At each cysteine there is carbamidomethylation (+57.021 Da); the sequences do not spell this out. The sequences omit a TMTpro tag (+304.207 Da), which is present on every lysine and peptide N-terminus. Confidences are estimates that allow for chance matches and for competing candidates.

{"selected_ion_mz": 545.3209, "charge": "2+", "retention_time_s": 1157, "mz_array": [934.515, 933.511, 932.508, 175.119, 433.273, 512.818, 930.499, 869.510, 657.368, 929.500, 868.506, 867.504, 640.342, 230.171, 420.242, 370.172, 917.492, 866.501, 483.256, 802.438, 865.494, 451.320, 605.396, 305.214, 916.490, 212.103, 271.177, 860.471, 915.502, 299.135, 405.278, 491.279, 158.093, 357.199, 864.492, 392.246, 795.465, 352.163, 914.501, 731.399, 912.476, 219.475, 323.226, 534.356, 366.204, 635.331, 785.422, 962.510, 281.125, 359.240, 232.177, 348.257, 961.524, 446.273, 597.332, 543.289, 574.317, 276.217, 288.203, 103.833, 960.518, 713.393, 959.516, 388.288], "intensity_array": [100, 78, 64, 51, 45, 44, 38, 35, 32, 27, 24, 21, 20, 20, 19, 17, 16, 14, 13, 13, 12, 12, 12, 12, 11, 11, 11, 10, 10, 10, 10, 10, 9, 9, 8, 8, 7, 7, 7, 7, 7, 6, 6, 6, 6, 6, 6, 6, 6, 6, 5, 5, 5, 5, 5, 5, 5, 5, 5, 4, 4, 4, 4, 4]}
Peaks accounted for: y1-NH3 at 158.093; y1 at 175.119; y2-NH3 at 271.177; internal-PNS-H2O at 281.125; y2 at 288.203; internal-PNS at 299.135; whole tag at 305.214; y3 at 359.240; internal-PNSA at 370.172; a1 at 405.278; b1 at 433.273; y4 at 446.273; internal-PNSAI at 483.256; y5-NH3 at 543.289; y6-NH3 at 640.342; y6 at 657.368; b4-H2O at 713.393; b4 at 731.399; b5 at 802.438
Candidate peptides:
  QPNSAIR (confidence 99%)
Modified residues: only the fixed ones
Formula: C40[13C]7H81N13[15N]2O14
Precursor error: +0.9 ppm
Matched intensity: 28%
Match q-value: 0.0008
Residues the ladder does not order: P2-N3

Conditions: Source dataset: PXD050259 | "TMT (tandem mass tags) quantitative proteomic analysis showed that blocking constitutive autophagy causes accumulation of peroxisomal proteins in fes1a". The sample was obtained from Arabidopsis thaliana. Experimental condition: material: seedlings; medium: MS solid medium. Digestion enzyme: trypsin. Spectra were acquired by HCD fragmentation; the instrument was Q Exactive HF.